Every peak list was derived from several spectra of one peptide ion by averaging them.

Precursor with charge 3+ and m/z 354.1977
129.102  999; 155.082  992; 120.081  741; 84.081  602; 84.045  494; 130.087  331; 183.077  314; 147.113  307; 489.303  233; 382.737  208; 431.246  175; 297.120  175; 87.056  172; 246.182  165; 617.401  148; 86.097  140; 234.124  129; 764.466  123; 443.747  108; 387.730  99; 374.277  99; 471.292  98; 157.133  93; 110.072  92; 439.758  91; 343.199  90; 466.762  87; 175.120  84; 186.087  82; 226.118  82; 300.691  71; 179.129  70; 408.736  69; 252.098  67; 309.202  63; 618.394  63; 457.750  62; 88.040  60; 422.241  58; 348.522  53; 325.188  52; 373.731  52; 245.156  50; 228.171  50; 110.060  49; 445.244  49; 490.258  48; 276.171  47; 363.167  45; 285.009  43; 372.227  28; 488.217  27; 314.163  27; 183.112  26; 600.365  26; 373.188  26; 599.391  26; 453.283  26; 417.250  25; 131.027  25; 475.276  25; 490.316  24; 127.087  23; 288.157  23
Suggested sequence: Q[-17.0265]ANFKDKVK
Confidence: 0.99
Modifications: cyclisation to pyroglutamate on Q1; Formula: C48H77N13O14; Explained intensity: 82%; Bond coverage: 8 of 8; Organism: Escherichia coli; Stretches of unproven order: none
Fragment ions: a1 84.045, imm K-NH3 84.081, imm N 87.056, imm D 88.040, imm F 120.081, y1-H2O 129.102, y1-NH3 130.087, y1 147.113, a2 155.082, y3-NH3²⁺ 179.129, b2 183.077, int. AN 186.087, y2-H2O 228.171, y4²⁺ 245.156, y2 246.182, int. FK 276.171, b3 297.120, y5-NH3²⁺ 300.691, y5²⁺ 309.202, int. DKV 343.199, parent-NH3³⁺ 348.522, int. KDK 372.227, y6-H2O²⁺ 373.731, y3 374.277, y6²⁺ 382.737, y7-NH3²⁺ 431.246, y7²⁺ 439.758, y8-NH3²⁺ 466.762, y4-H2O 471.292, y8²⁺ 475.276, y4 489.303, y5-H2O 599.391, y5 617.401, y5 isotope 618.394, y6 764.466

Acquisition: The sample material stems from Escherichia coli. Ions fragmented via HCD.